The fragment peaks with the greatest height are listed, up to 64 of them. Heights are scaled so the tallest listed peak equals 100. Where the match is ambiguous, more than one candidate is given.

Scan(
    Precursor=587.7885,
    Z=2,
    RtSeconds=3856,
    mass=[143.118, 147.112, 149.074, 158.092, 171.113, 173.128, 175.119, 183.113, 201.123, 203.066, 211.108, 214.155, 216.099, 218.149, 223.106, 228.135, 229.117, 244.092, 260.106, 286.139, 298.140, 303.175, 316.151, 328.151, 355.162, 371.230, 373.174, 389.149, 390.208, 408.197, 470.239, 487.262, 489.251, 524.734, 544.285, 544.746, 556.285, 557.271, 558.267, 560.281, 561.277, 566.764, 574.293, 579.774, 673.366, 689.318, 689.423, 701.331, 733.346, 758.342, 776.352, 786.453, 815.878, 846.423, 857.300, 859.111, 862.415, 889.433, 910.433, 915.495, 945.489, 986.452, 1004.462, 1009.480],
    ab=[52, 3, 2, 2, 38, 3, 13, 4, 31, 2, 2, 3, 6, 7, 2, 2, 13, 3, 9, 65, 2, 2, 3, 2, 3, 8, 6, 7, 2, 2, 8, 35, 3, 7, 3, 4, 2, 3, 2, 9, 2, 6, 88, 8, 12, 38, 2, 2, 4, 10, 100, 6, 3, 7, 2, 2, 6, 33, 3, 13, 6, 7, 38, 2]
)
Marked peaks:
776.352 → y7
574.293 → y5
286.139 → b3
143.118 → a2
171.113 → b2
689.318 → y6
1004.462 → y9
487.262 → y4
889.433 → y8
201.123 → int LS
229.117 → int LD
175.119 → y1
758.342 → y7-H2O
470.239 → y4-NH3
986.452 → y9-H2O
216.099 → int SQ
183.113 → int LS-H2O
557.271 → y5-NH3
173.128 → int LS-CO
316.151 → int DLS
390.208 → y3
303.175 → y2
203.066 → int SD
298.140 → int DLS-H2O
158.092 → y1-NH3
556.285 → y5-H2O
Leading candidate: GLDLSDSPSQR - 99%
Monoisotopic mass: 1173.5626 Da | Matched intensity: 77% | Cleavages seen: 9 of 10 | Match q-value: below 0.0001 | Protein: DNA ligase (ligA, Q6MRL9) | Residues: 67-77 | Order not fixed by the main ion series: G1-L2

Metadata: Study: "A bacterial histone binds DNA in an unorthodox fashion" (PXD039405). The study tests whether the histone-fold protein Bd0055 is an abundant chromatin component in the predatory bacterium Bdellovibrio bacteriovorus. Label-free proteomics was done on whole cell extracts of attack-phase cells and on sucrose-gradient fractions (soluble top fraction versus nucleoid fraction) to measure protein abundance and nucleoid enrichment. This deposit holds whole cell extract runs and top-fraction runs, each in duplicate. Digestion: trypsin. Precursor fragmentation: HCD.